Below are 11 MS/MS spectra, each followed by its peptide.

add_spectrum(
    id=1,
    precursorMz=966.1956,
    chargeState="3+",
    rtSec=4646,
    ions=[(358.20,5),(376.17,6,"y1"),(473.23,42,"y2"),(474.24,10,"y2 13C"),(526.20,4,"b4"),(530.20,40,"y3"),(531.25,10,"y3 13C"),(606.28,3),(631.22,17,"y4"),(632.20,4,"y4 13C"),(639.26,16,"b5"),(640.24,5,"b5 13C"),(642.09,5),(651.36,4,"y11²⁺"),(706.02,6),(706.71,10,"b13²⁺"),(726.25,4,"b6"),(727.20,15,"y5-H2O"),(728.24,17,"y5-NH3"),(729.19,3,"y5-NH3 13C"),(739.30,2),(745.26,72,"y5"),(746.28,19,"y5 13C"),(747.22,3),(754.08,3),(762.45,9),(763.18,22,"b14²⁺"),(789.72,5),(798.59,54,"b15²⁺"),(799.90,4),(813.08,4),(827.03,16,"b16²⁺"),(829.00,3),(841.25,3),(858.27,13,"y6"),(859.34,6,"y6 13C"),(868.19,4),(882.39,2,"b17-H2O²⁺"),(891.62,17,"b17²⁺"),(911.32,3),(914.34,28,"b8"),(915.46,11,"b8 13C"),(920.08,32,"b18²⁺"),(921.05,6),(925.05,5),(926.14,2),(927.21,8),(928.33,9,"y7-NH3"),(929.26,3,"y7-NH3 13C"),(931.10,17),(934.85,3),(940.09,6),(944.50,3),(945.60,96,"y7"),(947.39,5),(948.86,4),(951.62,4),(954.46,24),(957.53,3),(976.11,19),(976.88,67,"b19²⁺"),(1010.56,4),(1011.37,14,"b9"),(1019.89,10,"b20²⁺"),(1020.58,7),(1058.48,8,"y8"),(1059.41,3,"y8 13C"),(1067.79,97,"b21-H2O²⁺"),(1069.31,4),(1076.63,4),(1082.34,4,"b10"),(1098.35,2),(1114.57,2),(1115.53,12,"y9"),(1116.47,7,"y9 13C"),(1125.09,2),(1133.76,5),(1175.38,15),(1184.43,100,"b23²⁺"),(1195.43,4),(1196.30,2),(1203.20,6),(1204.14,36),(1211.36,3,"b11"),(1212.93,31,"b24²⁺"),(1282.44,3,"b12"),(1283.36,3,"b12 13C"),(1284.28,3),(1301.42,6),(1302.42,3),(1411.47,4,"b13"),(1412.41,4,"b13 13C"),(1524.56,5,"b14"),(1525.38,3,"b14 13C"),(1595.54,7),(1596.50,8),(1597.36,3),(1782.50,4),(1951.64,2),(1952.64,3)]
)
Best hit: [TMT6plex]-GAPAISSTPAEAELAGEGISINTGPK[TMT6plex] - high, 99%
Error: +1.9 ppm | Share of listed intensity explained: 76%

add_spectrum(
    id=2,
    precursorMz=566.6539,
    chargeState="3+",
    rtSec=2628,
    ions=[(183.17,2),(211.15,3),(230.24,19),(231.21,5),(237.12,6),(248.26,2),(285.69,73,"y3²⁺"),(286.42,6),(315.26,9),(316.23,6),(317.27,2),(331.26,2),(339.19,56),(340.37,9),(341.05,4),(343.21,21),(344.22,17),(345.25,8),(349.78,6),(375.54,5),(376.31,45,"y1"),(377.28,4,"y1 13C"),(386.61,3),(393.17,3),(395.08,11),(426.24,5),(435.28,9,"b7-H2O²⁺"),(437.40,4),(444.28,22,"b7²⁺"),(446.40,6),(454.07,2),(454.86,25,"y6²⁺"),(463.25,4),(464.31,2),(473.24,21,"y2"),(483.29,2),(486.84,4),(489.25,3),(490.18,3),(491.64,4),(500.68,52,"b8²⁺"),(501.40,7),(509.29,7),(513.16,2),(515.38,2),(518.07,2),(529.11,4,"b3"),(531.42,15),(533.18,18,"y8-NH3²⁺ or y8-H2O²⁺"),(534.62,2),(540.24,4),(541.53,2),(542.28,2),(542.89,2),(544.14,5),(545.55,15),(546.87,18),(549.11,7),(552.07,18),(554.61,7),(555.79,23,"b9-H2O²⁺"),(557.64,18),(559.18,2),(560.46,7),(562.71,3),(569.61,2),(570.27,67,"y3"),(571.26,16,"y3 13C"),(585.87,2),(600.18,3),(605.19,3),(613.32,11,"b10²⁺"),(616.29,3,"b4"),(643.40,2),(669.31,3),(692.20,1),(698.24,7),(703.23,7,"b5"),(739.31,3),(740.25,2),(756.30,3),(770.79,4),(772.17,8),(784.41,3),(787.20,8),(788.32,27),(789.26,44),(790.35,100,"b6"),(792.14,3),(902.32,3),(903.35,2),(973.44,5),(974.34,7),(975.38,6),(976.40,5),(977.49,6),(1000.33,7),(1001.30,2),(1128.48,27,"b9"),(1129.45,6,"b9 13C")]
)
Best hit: [TMT6plex]-DPSSSSPLQPPK[TMT6plex] - high, 99%
Error: -0.2 ppm | Share of listed intensity explained: 49%

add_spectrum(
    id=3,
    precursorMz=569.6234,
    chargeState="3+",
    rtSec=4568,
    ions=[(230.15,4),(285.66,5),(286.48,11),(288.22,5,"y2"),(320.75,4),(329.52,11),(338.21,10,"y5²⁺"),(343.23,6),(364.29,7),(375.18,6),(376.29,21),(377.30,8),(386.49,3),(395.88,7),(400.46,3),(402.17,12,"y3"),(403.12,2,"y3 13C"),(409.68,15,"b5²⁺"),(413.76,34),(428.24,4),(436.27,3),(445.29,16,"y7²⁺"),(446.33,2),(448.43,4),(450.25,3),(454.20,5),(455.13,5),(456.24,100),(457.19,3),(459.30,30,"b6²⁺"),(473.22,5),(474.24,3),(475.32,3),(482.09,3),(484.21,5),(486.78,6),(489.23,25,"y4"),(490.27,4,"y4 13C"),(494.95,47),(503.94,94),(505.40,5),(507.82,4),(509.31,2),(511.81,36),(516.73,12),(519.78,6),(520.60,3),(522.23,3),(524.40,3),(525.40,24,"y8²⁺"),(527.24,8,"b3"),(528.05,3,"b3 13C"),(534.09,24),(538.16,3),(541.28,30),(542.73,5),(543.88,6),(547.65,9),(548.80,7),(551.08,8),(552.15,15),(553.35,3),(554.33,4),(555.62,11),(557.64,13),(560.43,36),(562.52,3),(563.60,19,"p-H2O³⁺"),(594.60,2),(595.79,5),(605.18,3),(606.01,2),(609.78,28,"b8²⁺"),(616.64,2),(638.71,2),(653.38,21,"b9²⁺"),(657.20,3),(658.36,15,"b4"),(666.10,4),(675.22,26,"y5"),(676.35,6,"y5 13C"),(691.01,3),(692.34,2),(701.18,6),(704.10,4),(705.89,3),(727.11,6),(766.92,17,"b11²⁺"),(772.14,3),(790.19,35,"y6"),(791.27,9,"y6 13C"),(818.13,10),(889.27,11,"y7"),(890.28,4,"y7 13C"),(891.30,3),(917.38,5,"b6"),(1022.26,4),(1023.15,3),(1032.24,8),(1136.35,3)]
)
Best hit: [TMT6plex]-VPTMC[Carbamidomethyl]VDWSNIR - high, 99%
Error: +0.0 ppm | Share of listed intensity explained: 32%

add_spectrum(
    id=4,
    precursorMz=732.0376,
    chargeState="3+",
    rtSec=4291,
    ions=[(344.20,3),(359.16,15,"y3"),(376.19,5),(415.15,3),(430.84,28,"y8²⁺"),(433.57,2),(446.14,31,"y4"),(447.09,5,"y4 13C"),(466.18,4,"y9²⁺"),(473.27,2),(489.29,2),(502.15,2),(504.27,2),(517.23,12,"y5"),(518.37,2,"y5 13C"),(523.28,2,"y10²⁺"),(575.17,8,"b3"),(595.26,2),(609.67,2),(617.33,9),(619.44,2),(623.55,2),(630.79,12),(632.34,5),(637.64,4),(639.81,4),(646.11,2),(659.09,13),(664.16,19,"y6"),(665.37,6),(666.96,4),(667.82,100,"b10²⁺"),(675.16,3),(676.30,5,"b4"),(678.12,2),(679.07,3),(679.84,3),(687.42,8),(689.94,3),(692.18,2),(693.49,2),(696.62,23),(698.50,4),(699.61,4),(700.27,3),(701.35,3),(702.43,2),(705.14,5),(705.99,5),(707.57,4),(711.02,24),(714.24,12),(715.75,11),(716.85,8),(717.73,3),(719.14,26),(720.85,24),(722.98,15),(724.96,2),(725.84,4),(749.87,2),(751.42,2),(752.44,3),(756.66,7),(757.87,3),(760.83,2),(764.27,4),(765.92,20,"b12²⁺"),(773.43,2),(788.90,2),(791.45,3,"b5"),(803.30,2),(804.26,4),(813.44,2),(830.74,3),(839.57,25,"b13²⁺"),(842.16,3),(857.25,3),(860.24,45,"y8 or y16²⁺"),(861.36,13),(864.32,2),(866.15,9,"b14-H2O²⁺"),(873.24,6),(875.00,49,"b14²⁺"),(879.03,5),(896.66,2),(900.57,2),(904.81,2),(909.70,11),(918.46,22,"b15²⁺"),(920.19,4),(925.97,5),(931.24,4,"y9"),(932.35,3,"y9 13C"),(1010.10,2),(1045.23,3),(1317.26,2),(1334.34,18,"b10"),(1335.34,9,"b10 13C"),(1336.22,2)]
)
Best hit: [TMT6plex]-VFVTDENDNAPVFASPSR - high, 99%
Error: +0.2 ppm | Share of listed intensity explained: 52%

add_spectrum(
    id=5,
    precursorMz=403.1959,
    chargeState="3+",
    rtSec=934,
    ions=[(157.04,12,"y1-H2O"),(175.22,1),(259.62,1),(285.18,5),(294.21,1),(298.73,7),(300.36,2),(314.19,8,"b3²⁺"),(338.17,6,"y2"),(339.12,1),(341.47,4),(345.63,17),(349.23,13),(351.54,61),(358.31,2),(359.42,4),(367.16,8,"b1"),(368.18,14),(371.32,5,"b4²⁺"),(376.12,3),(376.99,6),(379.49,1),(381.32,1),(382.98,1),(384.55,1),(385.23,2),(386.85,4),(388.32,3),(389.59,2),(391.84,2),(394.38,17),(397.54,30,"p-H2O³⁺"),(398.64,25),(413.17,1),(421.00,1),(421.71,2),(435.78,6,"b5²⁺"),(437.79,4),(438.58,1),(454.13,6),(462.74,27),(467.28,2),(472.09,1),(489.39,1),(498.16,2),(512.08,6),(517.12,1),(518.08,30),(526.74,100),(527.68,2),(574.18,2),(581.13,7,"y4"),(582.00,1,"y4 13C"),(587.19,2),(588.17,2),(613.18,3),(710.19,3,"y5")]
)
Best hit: [TMT6plex]-HMENEYR - fairly high, 90%
Error: +0.4 ppm | Share of listed intensity explained: 17%

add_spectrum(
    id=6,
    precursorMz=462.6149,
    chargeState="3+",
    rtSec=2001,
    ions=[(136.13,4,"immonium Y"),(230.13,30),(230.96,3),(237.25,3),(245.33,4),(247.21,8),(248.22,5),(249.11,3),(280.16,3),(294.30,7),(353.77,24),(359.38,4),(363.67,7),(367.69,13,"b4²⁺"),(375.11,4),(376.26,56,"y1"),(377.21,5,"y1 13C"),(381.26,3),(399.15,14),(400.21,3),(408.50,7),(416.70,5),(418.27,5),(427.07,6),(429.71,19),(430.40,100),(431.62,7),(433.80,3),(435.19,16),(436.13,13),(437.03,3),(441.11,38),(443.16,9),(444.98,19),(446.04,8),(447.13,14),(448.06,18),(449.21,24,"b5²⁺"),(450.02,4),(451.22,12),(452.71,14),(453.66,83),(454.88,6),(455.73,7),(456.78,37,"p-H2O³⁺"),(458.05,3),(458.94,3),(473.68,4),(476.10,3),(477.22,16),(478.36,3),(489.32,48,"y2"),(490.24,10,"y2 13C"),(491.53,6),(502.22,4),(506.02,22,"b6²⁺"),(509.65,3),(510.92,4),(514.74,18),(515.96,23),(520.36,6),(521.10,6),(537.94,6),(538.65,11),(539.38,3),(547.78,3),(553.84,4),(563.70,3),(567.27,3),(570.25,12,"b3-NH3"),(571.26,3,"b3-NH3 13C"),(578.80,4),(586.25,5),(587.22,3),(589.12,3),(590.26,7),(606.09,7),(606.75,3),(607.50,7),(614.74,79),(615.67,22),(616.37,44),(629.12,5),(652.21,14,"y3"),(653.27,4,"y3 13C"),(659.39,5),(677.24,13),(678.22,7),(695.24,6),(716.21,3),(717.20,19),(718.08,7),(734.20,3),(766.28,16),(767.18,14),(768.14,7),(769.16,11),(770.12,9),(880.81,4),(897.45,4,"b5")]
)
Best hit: [TMT6plex]-RSNFYIK[TMT6plex] - high, 98%
Error: -0.3 ppm | Share of listed intensity explained: 21%

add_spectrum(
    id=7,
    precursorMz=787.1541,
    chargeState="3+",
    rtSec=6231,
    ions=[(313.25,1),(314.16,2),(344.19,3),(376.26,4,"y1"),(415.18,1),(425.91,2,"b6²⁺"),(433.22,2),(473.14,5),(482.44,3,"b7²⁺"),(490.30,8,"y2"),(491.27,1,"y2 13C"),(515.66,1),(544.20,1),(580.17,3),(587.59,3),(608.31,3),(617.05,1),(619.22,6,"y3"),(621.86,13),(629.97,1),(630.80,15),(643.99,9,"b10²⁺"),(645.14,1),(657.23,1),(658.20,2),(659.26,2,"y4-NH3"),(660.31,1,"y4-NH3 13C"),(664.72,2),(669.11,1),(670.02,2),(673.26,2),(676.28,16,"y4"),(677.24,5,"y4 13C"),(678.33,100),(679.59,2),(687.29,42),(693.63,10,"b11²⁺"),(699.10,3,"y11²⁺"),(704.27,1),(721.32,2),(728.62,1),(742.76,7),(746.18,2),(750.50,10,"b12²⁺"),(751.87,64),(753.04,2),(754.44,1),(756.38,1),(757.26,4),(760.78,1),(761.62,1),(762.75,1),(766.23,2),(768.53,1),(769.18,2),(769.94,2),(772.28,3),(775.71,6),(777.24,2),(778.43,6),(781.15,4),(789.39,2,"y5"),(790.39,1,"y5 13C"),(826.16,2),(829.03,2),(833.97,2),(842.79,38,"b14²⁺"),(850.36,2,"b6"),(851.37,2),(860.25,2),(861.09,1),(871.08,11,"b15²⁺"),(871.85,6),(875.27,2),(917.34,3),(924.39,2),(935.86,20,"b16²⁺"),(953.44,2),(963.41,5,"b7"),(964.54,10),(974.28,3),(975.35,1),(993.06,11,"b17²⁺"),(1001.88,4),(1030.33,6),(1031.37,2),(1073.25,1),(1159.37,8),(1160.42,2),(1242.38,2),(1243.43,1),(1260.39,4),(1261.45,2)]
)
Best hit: [TMT6plex]-GIHSLLLPLLVNAIGENK[TMT6plex] - high, 99%
Error: +0.0 ppm | Share of listed intensity explained: 30%

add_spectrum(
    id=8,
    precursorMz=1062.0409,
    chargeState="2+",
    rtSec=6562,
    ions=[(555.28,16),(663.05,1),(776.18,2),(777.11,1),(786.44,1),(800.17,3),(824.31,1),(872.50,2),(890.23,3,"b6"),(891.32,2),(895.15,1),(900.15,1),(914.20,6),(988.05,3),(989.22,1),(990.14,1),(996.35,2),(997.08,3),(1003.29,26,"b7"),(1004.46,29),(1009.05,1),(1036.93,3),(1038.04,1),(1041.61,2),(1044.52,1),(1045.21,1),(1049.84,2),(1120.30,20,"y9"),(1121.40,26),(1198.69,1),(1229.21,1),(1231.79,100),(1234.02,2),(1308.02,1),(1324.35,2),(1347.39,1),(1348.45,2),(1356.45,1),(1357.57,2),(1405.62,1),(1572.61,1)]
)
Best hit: [TMT6plex]-DGNFLNIPQQSQSWFL - fairly high, 90%
Error: -0.7 ppm | Share of listed intensity explained: 17%

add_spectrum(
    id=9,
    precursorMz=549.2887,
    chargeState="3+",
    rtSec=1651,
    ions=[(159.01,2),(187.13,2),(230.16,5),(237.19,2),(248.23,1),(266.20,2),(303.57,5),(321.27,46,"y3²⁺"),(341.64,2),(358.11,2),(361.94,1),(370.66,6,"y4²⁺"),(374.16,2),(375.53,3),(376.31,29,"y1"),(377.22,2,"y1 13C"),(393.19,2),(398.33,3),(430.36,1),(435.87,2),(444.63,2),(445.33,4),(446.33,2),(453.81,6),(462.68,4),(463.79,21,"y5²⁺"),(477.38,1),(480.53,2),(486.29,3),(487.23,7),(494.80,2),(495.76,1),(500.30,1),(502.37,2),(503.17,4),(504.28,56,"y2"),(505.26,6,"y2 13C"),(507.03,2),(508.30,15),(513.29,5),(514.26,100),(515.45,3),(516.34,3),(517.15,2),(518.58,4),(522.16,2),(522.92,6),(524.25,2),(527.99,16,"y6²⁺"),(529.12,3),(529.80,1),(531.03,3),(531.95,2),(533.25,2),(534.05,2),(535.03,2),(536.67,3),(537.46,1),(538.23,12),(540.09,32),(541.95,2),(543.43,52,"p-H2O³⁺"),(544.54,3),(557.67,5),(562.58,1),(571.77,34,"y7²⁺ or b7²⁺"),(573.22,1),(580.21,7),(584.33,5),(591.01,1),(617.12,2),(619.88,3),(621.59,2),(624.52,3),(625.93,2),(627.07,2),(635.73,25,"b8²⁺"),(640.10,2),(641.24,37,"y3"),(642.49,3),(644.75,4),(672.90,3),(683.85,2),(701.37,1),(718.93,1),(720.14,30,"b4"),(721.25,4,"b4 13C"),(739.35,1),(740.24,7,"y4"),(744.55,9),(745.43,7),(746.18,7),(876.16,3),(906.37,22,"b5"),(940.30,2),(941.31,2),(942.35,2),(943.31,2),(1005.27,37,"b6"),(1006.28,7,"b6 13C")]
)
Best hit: [TMT6plex]-C[Carbamidomethyl]NSEWVHQK[TMT6plex] - high, 99%
Error: -0.3 ppm | Share of listed intensity explained: 54%

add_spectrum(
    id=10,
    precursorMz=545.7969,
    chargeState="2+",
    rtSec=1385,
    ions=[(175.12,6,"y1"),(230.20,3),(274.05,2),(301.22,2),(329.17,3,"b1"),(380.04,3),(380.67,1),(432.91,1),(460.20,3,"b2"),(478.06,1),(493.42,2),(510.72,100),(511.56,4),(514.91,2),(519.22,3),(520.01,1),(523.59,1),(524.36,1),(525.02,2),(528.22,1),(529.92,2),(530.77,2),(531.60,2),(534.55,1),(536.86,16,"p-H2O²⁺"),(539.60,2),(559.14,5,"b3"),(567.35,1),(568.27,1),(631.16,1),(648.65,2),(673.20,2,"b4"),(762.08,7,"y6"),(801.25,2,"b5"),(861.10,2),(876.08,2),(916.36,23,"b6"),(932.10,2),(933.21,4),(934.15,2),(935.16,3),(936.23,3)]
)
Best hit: [TMT6plex]-VMVNQDR - high, 98%
Error: -1.0 ppm | Share of listed intensity explained: 29%

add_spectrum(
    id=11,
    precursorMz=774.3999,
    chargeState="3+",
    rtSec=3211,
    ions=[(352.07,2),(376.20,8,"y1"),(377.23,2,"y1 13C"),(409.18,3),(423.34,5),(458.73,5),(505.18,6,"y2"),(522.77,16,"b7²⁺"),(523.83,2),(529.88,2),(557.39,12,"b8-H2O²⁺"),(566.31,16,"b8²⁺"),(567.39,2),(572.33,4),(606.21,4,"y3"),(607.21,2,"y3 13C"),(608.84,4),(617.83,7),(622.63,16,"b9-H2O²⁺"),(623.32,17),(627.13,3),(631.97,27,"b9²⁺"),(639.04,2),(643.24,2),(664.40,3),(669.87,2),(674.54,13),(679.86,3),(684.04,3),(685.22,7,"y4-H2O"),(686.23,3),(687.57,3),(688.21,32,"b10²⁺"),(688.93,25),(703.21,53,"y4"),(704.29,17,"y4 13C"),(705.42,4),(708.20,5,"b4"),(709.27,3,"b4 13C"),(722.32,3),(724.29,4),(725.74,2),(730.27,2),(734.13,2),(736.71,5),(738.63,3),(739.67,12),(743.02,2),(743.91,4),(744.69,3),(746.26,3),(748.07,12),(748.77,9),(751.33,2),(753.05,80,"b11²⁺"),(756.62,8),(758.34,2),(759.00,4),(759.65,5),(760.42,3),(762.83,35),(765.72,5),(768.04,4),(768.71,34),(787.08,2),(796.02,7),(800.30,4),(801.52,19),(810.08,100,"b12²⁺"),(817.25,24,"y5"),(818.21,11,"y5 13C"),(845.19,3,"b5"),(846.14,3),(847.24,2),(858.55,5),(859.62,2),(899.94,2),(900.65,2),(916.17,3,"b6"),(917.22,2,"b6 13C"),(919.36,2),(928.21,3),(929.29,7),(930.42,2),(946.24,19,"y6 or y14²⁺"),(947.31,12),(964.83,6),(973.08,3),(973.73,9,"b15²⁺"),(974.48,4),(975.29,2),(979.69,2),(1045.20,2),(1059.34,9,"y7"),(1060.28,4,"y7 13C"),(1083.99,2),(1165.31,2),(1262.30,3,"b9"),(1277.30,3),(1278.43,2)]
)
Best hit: [TMT6plex]-LSYDHAQSMIENPTEK[TMT6plex] - high, 99%
Error: +0.2 ppm | Share of listed intensity explained: 56%

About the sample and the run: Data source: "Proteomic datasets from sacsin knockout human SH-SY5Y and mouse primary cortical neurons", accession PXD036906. Source species: Mus musculus. Cleaved with trypsin. The method of fragmentation was CID. Low-resolution MS/MS; allow 0.5 m/z on fragment masses.